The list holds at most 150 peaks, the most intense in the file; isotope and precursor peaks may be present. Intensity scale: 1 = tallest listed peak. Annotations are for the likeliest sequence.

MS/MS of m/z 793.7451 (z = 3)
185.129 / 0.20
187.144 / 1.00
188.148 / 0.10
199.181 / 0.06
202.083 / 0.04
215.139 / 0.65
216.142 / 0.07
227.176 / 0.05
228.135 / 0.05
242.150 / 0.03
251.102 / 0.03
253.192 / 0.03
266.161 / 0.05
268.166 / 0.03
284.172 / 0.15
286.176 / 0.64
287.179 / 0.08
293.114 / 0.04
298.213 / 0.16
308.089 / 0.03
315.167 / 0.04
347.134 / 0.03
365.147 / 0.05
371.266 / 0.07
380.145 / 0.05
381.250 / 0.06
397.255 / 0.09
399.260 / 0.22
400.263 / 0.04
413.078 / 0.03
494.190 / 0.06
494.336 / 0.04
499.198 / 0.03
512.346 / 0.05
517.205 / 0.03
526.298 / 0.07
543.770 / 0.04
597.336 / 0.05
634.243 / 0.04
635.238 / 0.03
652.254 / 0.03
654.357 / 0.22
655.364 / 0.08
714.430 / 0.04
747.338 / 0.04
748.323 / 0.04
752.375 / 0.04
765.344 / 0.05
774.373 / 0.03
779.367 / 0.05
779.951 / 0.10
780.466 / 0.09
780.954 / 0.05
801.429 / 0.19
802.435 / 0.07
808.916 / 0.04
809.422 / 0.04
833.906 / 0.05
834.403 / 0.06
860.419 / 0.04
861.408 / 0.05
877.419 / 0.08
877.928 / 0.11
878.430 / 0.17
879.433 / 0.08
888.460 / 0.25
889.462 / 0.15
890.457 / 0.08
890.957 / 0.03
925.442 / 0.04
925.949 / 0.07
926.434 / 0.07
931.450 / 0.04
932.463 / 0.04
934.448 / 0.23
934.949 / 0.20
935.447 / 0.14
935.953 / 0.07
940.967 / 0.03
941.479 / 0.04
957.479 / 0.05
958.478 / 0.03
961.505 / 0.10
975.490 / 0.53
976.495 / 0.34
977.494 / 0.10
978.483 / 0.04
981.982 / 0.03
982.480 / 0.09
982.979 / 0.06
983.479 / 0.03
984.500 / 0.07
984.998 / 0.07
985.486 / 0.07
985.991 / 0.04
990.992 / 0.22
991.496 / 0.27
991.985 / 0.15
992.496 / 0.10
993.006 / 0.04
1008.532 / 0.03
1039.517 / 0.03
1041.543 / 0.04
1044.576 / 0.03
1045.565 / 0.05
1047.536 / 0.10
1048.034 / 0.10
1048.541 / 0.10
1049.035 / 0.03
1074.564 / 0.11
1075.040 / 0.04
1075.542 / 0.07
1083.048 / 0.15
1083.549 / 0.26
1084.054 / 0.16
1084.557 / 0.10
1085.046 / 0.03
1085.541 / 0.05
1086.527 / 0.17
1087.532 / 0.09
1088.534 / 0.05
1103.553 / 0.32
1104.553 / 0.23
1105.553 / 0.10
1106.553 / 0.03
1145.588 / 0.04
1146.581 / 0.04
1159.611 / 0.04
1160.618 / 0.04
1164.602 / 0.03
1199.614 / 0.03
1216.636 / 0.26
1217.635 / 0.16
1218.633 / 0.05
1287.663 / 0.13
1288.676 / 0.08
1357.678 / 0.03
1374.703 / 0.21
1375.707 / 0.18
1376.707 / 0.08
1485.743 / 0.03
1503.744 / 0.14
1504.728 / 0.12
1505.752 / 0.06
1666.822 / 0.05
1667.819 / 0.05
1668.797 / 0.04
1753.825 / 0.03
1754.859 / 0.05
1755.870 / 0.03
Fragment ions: 284.17 [y2], 397.26 [y3], 526.30 [y4], 597.34 [y5], 654.36 [y6], 801.43 [y7], 888.46 [y8], 975.49 [y9], 1103.55 [y10], 1216.64 [y11], 1287.66 [y12], 1374.70 [y13], 1503.74 [y14], 752.38 [y14^2], 1666.82 [y15], 833.91 [y15^2], 1753.83 [y16], 877.42 [y16^2], 934.45 [y17^2], 990.99 [y18^2], 1047.54 [y19^2], 1083.05 [y20^2], 215.14 [b2], 286.18 [b3], 399.26 [b4], 512.35 [b5], 266.16 [y2-H2O], 957.48 [y9-H2O], 1085.54 [y10-H2O], 1086.53 [y10-NH3], 543.77 [y10-NH3^2], 1199.61 [y11-NH3], 1357.68 [y13-NH3], 1485.74 [y14-H2O], 925.44 [y17-H2O^2], 981.98 [y18-H2O^2], 982.48 [y18-NH3^2], 268.17 [b3-H2O], 381.25 [b4-H2O], 494.34 [b5-H2O], 1074.56 [b10-H2O], 1075.54 [b10-NH3], 1145.59 [b11-H2O], 1146.58 [b11-NH3], 187.14 [a2], 371.27 [a4], 185.13 [int LA], 199.18 [int LL-CO], 202.08 [int NS], 227.18 [int LL], 228.14 [int LN], 242.15 [int LQ], 251.10 [int SY], 293.11 [int YE], 298.21 [int LAL], 315.17 [int LNS], 347.13 [int NSY-H2O], 365.15 [int NSY], 380.15 [int SYE], 494.19 [int NSYE], 188.15 [a2 M+1], 216.14 [b2 M+1], 287.18 [b3 M+1], 400.26 [b4 M+1], 655.36 [y6 M+1], 802.44 [y7 M+1], 834.40 [y15^2 M+1], 877.93 [y16^2 M+1], 878.43 [y16^2 M+2], 889.46 [y8 M+1], 925.95 [y17-H2O^2 M+1], 934.95 [y17^2 M+1], 935.45 [y17^2 M+2], 935.95 [y17^2 M+3], 958.48 [y9-H2O M+1], 976.50 [y9 M+1], 977.49 [y9 M+2], 982.98 [y18-NH3^2 M+1], 983.48 [y18-NH3^2 M+2], 991.50 [y18^2 M+1], 1048.03 [y19^2 M+1], 1048.54 [y19^2 M+2], 1049.04 [y19^2 M+3], 1083.55 [y20^2 M+1], 1084.05 [y20^2 M+2], 1084.56 [y20^2 M+3], 1087.53 [y10-NH3 M+1], 1088.53 [y10-NH3 M+2], 1104.55 [y10 M+1], 1105.55 [y10 M+2], 1106.55 [y10 M+3], 1217.64 [y11 M+1], 1218.63 [y11 M+2], 1288.68 [y12 M+1], 1375.71 [y13 M+1], 1376.71 [y13 M+2], 1667.82 [y15 M+1]
Proposed peptide: TLALLNSYESALQSSFGAELHK
Confidence: 0.99
PTMs: none; Elemental formula: C106H167N27O35; Error: +0.7 ppm; Explained intensity: 82%; Bond coverage: 19 of 21; Stretches of unproven order: T1-L2, H21-K22

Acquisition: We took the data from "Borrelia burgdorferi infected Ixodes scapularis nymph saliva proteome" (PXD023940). Recorded for this sample: organism: Ixodes scapularis; material: saliva. Digestion: trypsin. The spectra were recorded on Q Exactive.